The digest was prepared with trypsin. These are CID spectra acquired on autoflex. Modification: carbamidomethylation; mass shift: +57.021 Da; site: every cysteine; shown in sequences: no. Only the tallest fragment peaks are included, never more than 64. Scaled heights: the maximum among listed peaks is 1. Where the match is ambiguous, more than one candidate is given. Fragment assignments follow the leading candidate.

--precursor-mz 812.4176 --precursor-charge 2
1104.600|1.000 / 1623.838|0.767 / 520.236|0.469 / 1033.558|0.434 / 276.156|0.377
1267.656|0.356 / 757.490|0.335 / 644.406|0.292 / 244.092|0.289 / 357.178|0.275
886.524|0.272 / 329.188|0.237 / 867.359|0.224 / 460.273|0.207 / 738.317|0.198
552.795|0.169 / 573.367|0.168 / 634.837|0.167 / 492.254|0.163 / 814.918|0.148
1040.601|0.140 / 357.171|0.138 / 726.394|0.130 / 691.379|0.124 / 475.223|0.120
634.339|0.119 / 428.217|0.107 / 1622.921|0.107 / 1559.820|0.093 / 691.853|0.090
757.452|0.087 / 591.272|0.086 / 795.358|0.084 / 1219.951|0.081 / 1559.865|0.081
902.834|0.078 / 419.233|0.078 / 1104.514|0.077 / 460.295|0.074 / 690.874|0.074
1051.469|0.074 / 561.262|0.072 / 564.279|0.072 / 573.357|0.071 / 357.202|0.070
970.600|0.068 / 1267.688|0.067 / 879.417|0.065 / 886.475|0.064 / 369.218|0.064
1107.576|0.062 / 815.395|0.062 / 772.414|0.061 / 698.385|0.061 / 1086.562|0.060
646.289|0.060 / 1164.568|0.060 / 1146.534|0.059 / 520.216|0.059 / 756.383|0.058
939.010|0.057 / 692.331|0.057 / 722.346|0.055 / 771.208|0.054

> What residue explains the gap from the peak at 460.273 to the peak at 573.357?
Spacing 113.084 -> leucine or isoleucine (L/I), residue mass 113.084.

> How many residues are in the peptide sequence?
15 residues long.

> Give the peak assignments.
b3 at 244.092, y2 at 276.156, b4 at 357.178, y4 at 460.273, b5 at 520.236, y10(2+) at 552.795, y5 at 573.357, b6 at 591.272, y11(2+) at 634.339, y11(2+)+i at 634.837, y6 at 644.406, y12(2+) at 690.874, y12(2+)+i at 691.379, y13(2+) at 726.394, b7 at 738.317, y7 at 757.490, b8 at 867.359, y8 at 886.524, y9 at 1033.558, y10-CH4SO at 1040.601, b10 at 1051.469, y10 at 1104.600, b11-H2O at 1146.534, b11 at 1164.568, y11 at 1267.656, p at 1623.838

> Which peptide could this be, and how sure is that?
GDALYAM[Oxidation]ELALALEK - 99%

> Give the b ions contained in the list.
b3, b4, b5, b6, b7, b8, b10 and b11.

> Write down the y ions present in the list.
y2, y4, y5, y6, y7, y8, y9, y10, y11, y12 and y13.

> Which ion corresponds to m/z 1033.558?
m/z 1033.558 is labelled y9, which refers to the last 9 residues (MELALALEK), charge 1+.